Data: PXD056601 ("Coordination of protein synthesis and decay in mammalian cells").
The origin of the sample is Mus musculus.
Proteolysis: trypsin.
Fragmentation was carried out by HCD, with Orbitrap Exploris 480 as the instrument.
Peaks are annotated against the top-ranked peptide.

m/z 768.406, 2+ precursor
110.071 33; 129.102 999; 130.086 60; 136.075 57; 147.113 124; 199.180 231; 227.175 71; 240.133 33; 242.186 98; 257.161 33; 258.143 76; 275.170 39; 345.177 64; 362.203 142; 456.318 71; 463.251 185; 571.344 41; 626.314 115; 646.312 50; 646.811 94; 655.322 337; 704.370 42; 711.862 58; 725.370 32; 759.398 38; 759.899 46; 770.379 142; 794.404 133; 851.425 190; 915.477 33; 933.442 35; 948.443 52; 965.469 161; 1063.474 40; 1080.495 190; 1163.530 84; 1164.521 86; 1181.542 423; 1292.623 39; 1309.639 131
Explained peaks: 147.113 -> y1 +K | 275.170 -> y2 +Q | 362.203 -> y3 +S | 463.251 -> y4 +T | 626.314 -> y5 +Y | 794.404 -> y7 +PA | 851.425 -> y8 +G | 965.469 -> y9 +N | 1080.495 -> y10 +D | 1181.542 -> y11 +T | 1309.639 -> y12 +K | 655.322 -> y12(2+) | 711.862 -> y13(2+) +L | 227.175 -> b2 +LL | 456.318 -> b4 +KT | 571.344 -> b5 +D | 129.102 -> y1-H2O | 130.086 -> y1-NH3 | 257.161 -> y2-H2O | 258.143 -> y2-NH3 | 345.177 -> y3-NH3 | 948.443 -> y9-NH3 | 1063.474 -> y10-NH3 | 1163.530 -> y11-H2O | 1164.521 -> y11-NH3 | 646.312 -> y12-H2O(2+) | 646.811 -> y12-NH3(2+) | 199.180 -> a2 | 759.398 -> prec-H2O(2+) | 759.899 -> prec-NH3(2+) | 242.186 -> LK internal | 136.075 -> immonium Y
Putative peptide: LLKTDNGPAYTSQK, 0.99
PTMs: none | Molecular formula: C67H110N18O23 | Calculated mass: 1534.7991 Da | Explained intensity: 92% | Bonds covered: 12 of 13 | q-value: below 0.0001 | Measured neutral mass: 1534.797 Da